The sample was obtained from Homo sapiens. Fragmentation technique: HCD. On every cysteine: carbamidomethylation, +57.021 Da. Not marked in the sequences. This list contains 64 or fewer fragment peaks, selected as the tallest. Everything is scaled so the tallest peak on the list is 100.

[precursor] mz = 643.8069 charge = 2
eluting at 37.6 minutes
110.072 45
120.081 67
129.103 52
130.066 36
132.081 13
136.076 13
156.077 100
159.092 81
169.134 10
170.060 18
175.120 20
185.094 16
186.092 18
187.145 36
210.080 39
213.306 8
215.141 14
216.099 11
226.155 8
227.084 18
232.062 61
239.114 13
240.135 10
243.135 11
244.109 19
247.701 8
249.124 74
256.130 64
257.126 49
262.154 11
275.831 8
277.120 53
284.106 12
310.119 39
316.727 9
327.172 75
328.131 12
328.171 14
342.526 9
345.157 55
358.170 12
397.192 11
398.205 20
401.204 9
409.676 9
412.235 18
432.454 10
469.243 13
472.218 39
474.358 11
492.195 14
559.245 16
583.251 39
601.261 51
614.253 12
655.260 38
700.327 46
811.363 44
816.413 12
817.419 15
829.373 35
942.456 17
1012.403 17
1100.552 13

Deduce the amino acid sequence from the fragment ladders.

A precursor at m/z 643.8069 with charge 2+ means a neutral mass of 1285.599 Da.

y series, reading in from the C-terminus, initial value water plus a proton (19.018):
y1 156.077: +137.059 = H
y2 257.126: +101.049 = T
y3 358.170: +101.044 = T
y4 472.218: +114.048 = N
y5 601.261: +129.043 = E
y6 700.327: +99.066 = V
y7 829.373: +129.046 = E
y8 942.456: +113.083 = L/I
Delta (MH+ - last y): 344.15 = a stretch of undetermined residues

Reading from the N-terminal end, the b series starts at a proton (1.007):
b2 244.109: +243.102 = possibly D + Q, or E + N, or G + W (order not shown)
b3 345.157: +101.048 = T

The steps fix {243.102}TLEVENTTH, where a mass stands for residues that they leave open. Each L may be isoleucine.

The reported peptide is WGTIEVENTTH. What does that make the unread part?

Gap 243.102 -> WG (243.101)
Calculated mass 1285.594 Da; observed 1285.599 Da.

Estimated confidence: very strong
Annotated peaks: [(156.077, "y1"), (257.126, "y2"), (358.170, "y3"), (472.218, "y4"), (601.261, "y5"), (700.327, "y6"), (829.373, "y7"), (942.456, "y8"), (244.109, "b2"), (345.157, "b3"), (239.114, "y2-H2O"), (583.251, "y5-H2O"), (811.363, "y7-H2O"), (401.204, "internal-GTIE"), (110.072, "imm H"), (159.092, "imm W")]